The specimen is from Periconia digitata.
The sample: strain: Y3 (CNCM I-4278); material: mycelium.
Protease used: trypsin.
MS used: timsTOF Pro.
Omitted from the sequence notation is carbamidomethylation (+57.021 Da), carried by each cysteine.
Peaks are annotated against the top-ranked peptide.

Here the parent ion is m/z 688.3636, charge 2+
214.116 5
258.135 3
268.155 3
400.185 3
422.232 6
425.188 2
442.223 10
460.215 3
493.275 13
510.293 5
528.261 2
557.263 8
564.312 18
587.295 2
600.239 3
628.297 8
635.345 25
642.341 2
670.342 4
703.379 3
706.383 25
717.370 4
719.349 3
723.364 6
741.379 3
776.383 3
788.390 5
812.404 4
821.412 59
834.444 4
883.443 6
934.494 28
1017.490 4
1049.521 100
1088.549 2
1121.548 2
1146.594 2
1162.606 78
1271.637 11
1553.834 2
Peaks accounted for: 422.232 [y3]; 493.275 [y4]; 564.312 [y5]; 635.345 [y6]; 706.383 [y7]; 821.412 [y8]; 934.494 [y9]; 1049.521 [y10]; 1162.606 [y11]; 214.116 [b2]; 442.223 [b4]; 670.342 [b6]; 741.379 [b7]; 812.404 [b8]; 883.443 [b9]; 723.364 [b7-H2O]; 642.341 [a6]
Possible sequences:
1. NVIDLDAAAAFQK (confidence 99%)
Calculated monoisotopic mass: 1374.7143 Da | Intensity explained: 82% | Cleavages seen: 9 of 12 | Protein match: Sulfite reductase [NADPH] subunit beta (PDIGIT_LOCUS1883, A0A9W4U4V3) | Position in protein: 184-196 | Organism: Periconia digitata | Neutral mass: 1374.713 Da | Residues the ladder does not order: N1-V2, F11-K13